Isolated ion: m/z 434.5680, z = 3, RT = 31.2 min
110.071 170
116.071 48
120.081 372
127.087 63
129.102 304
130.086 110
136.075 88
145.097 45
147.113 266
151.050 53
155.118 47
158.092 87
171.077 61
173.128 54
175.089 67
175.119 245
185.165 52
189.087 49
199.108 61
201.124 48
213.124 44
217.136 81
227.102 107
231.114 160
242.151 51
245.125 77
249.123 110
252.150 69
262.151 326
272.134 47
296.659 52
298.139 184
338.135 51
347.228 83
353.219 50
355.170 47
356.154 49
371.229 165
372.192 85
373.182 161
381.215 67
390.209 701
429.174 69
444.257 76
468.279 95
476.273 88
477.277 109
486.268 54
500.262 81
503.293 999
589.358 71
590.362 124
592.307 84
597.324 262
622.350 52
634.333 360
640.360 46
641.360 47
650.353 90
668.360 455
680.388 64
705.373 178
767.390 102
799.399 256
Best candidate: KIEPEAMLQSR (0.99)
Mods: none
Calculated monoisotopic mass: 1300.6809 Da
Bond coverage: 8 of 10
Species: Mus musculus
What each peak is: 158.092 = y1-NH3, 175.119 = y1, 199.108 = internal EP-CO, 227.102 = internal EP, 242.151 = internal LQ, 245.125 = y2-NH3, 252.150 = y4(2+), 262.151 = y2, 298.139 = internal PEA, 353.219 = b3-H2O, 371.229 = b3, 373.182 = y3-NH3, 390.209 = y3, 468.279 = b4, 486.268 = y4-NH3, 503.293 = y4, 597.324 = b5, 634.333 = y5, 650.353 = b6-H2O, 668.360 = b6, 705.373 = y6, 799.399 = b7

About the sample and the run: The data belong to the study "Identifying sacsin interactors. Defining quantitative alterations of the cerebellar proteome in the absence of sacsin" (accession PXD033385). The study's record names Homo sapiens and Mus musculus. Experimental condition: strain: C57BL/6; material: cerebellum; genotype: wild type; extract: whole tissue lysate (8 M urea); method: Orbitrap Exploris 480. Proteins were cut into peptides with trypsin. MS/MS fragmentation: HCD.